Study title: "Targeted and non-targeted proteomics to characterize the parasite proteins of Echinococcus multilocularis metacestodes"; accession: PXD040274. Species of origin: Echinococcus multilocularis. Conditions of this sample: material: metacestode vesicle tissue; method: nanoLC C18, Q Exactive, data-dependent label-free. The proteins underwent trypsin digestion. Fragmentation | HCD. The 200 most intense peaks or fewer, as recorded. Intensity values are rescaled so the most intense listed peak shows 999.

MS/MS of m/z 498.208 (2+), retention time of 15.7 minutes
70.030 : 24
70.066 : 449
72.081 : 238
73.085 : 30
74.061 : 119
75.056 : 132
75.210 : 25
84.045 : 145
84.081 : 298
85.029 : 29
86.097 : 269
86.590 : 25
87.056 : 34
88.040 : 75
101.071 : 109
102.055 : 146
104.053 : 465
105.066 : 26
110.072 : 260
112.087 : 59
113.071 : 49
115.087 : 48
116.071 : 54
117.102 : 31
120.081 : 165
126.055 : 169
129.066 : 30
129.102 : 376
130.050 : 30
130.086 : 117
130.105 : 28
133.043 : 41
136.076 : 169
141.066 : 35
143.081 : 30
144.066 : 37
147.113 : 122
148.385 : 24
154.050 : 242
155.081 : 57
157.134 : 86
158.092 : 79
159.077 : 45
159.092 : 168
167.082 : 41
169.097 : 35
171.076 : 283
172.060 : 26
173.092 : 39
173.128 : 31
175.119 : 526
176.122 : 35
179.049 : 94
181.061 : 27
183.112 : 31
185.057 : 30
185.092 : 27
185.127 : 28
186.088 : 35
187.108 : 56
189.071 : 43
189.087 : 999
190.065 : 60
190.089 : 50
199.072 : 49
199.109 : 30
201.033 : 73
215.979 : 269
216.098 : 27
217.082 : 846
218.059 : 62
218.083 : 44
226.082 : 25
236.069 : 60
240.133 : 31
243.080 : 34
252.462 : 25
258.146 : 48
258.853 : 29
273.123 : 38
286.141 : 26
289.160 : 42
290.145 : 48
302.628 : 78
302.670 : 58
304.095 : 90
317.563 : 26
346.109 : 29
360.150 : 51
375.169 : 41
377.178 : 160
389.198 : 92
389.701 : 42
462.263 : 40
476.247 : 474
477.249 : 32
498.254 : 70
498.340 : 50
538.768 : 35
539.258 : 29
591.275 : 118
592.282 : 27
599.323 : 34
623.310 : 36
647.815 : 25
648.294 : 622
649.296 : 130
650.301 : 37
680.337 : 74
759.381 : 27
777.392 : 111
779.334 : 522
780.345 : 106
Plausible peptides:
  SEMGDVSDR - 99%
PTMs: none
Elemental formula: C37H62N12O18S
Share of listed intensity explained: 49%
Bond coverage: 7 of 8
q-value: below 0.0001
From protein: Polypeptide N-acetylgalactosaminyltransferase (EmuJ_001035700, A0A068YH42)
Residues: 516-524
Neutral mass: 994.401 Da
Order not fixed by the main ion series: S1-E2
Fragment annotation:
a2	189.087
b2	217.082
y6	648.294
y1	175.119
y7	779.334
y4	476.247
immonium M	104.053
immonium V	72.081
y3	377.178
immonium E	102.055
immonium E-H2O	84.045
y6 isotope	649.296
y5	591.275
internal MGD	304.095
y1-NH3	158.092
immonium D	88.040
immonium R-NH3	112.087
internal VS	187.108
y3-NH3	360.150
a2 isotope	190.089
b2-H2O	199.072
y2	290.145
b2 isotope	218.083
internal MG	189.071
y2-NH3	273.123
y6 2nd isotope	650.301
internal VS-H2O	169.097
y1 isotope	176.122
y4 isotope	477.249
immonium V isotope	73.085
y5 isotope	592.282